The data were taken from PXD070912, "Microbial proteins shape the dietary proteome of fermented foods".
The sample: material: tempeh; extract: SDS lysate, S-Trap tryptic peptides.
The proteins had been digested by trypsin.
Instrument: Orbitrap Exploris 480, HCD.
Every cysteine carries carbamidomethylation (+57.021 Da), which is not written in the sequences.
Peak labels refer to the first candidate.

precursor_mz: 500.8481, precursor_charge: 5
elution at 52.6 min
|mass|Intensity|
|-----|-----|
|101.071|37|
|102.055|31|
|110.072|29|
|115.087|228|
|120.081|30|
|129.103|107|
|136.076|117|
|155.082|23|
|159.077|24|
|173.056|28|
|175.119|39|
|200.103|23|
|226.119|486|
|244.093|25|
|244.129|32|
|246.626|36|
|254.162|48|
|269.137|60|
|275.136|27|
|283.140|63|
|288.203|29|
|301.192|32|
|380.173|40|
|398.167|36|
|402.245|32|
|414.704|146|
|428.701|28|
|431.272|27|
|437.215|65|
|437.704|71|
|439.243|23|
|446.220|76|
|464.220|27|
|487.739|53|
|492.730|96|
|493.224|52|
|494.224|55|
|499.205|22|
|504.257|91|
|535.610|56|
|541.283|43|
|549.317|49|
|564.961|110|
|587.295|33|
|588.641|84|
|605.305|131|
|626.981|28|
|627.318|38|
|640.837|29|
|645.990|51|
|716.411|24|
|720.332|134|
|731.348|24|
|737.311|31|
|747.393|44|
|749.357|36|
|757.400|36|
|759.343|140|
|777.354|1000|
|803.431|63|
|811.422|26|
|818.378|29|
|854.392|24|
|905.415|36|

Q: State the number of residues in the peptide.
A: 23 residues.

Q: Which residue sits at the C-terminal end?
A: Arginine (R).

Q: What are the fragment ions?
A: 175.119 is y1 | 431.272 is y3 | 301.192 is y5^2+ | 716.411 is y6 | 803.431 is y7 | 640.837 is y11^2+ | 747.393 is y13^2+ | 811.422 is y14^2+ | 541.283 is y14^3+ | 564.961 is y15^3+ | 588.641 is y16^3+ | 626.981 is y17^3+ | 645.990 is y18^3+ | 494.224 is b4 | 283.140 is b5^2+ | 737.311 is b7 | 101.071 is imm(Q) | 136.076 is imm(Y) | 627.318 is y17^3+ iso1

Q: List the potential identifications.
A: SKDYAGDAAQNVKDYASDAVQKR
Confidence: near certain, 99%

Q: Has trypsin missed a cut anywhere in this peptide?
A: The enzyme failed to cut after K2, K13 and K22, giving a count of 3.

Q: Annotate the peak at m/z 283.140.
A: The ion observed at m/z 283.140 is b5^2+. It represents the first 5 residues (SKDYA), charge 2+.